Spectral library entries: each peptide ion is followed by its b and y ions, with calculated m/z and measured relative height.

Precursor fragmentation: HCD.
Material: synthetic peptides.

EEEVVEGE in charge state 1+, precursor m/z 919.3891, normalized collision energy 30
148.060[40] y1+
205.082[60] y2+
259.092[370] b2+
334.124[90] y3+
388.135[999] b3+
433.193[90] y4+
487.203[589] b4+
586.272[160] b5+

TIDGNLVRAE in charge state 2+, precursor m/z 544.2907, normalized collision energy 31
148.060[220] y1+
215.139[390] b2+
219.098[50] y2+
330.166[30] b3+
351.201[40] y6++
375.199[240] y3+
470.764[20] b9++
474.267[509] y4+
501.230[60] b5+
587.351[190] y5+
614.314[30] b6+
701.394[100] y6+
758.416[340] y7+
869.484[20] b8+
873.442[999] y8+

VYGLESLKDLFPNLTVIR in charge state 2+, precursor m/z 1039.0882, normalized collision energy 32
175.119[160] y1+
263.139[130] b2+
288.203[70] y2+
320.160[460] b3+
387.271[50] y3+
433.245[80] b4+
488.319[90] y4+
503.266[30] b9++
562.287[70] b5+
601.403[40] y5+
649.319[60] b6+
658.390[60] y11++
714.932[20] y12++
715.446[60] y6+
758.448[70] y13++
762.403[70] b7+
812.499[999] y7+
822.970[50] y14++
879.512[40] y15++
890.498[40] b8+
908.022[200] y16++
959.567[529] y8+
989.554[140] y17++
1005.525[190] b9+
1072.651[430] y9+
1118.609[120] b10+
1187.678[709] y10+
1265.678[130] b11+
1315.773[539] y11+
1428.857[150] y12+
1515.889[260] y13+
1644.932[100] y14+
1758.016[10] y15+
1815.037[30] y16+

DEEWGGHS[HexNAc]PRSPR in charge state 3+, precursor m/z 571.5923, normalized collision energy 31
175.119[30] y1+
245.077[380] b2+
306.682[20] y5++
374.119[190] b3+
451.738[60] y6++
520.268[30] y7++
548.778[100] y8++
577.289[999] y9++
670.329[809] y10++
734.850[529] y11++

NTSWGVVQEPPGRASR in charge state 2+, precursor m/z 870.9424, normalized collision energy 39
175.119[630] y1+
216.098[999] b2+
303.130[164] b3+
333.188[233] y3+
546.231[82] b5+
548.797[82] y10++
626.841[110] y12++
643.363[137] y6+
719.881[137] y13++
740.416[999] y7+
813.921[96] y15++
869.459[96] y8+
997.517[123] y9+
1096.586[287] y10+
1195.654[110] y11+
1252.676[110] y12+

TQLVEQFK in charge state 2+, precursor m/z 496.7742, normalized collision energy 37
147.113[210] y1+
230.114[999] b2+
294.181[490] y2+
325.679[20] y5++
343.198[120] b3+
422.240[210] y3+
442.266[30] b4+
551.282[400] y4+
650.351[360] y5+
763.435[390] y6+

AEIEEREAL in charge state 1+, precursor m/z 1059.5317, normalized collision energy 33
201.087[187] b2+
314.171[146] b3+
443.214[166] b4+
488.283[427] y4+
617.325[999] y5+
728.357[406] b6+
746.368[135] y6+
857.400[208] b7+
859.452[780] y7+
928.437[156] b8+

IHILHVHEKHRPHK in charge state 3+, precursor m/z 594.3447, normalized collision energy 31
147.113[30] y1+
251.150[509] b2+
337.696[20] y5++
364.234[200] b3+
381.224[40] y3+
401.743[30] y6++
425.756[20] b7++
466.265[30] y7++
477.318[20] b4+
490.277[20] b8++
534.794[60] y8++
537.326[40] y4+
554.325[20] b9++
584.328[40] y9++
614.377[20] b5+
652.858[140] y10++
674.385[90] y5+
700.905[50] b11++
709.400[400] y11++
713.446[30] b6+
765.942[999] y12++
802.479[30] y6+
817.961[20] b13++
834.471[70] y13++
931.522[40] y7+
1068.581[30] y8+

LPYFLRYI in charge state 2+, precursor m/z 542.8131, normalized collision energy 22
132.102[20] y1+
211.144[140] b2+
295.165[20] y2+
374.207[50] b3+
437.745[90] y6++
451.266[30] y3+
477.266[30] b7++
486.271[999] y7++
521.276[30] b4+
564.350[90] y4+
634.360[20] b5+
711.419[170] y5+
874.482[340] y6+
971.535[140] y7+

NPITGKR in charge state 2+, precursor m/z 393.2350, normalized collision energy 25
175.119[80] y1+
212.103[90] b2+
287.687[130] y5++
325.187[190] b3+
336.214[999] y6++
360.235[160] y3+
426.235[30] b4+
461.283[649] y4+
574.367[300] y5+
671.420[140] y6+

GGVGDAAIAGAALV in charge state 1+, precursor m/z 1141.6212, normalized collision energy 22
271.140[10] b4+
386.167[20] b5+
457.204[20] b6+
501.303[90] y6+
528.241[110] b7+
614.387[120] y7+
641.325[400] b8+
685.424[40] y8+
712.362[420] b9+
756.461[30] y9+
769.384[130] b10+
840.421[539] b11+
911.458[959] b12+
928.510[20] y11+
1024.542[999] b13+

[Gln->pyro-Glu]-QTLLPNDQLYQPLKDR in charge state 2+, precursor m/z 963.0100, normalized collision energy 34
175.119[230] y1+
213.087[20] b2+
290.146[130] y2+
326.171[140] b3+
418.241[110] y3+
439.255[60] b4+
516.795[10] y8++
531.325[30] y4+
580.825[40] y9++
628.378[859] y5+
638.338[50] y10++
695.360[70] y11++
743.886[679] y12++
756.436[300] y6+
765.378[10] b7+
800.428[60] y13++
893.436[20] b8+
919.500[529] y7+
1006.520[40] b9+
1032.584[280] y8+
1160.642[290] y9+
1275.669[180] y10+
1389.712[140] y11+
1486.765[999] y12+
1599.849[10] y13+